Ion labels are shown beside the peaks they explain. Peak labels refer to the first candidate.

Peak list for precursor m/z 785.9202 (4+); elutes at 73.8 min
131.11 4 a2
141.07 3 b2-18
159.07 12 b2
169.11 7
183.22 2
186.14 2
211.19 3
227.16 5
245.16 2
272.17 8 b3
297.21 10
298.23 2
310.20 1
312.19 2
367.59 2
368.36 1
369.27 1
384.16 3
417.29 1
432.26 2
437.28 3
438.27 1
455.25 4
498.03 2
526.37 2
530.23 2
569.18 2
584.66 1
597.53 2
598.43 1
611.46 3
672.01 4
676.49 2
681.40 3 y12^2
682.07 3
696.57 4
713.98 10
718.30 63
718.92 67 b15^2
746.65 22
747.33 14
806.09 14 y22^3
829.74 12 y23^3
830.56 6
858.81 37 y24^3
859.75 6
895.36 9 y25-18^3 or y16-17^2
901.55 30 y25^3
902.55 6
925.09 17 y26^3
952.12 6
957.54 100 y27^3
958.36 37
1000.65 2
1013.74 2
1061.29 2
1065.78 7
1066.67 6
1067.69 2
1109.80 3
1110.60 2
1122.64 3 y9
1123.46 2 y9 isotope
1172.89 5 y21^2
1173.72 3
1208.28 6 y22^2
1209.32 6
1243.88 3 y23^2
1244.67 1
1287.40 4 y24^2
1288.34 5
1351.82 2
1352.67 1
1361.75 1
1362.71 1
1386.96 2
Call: SALPAQSAATLPARTLETPAAQMEGFLNRK (confident, 99%)
Elemental formula: C136H226N40O43S
Mass error: +2.2 ppm
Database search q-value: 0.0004
From protein: Spectrin beta chain, non-erythrocytic 1 (Sptbn1, Q62261)
Order not fixed by the main ion series: S1-A2, T10-T15, L16-T18, P19-A21, Q22-K30

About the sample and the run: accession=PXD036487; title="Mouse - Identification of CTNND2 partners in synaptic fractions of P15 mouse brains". The origin of the sample is Mus musculus. Sample details: strain: Swiss; material: brain synaptic membrane fraction; time: postnatal day 15. The proteins underwent trypsin digestion. MS instrument: Orbitrap Fusion | fragmentation: HCD. Fragments were measured at unit resolution, so match them within 0.5 m/z.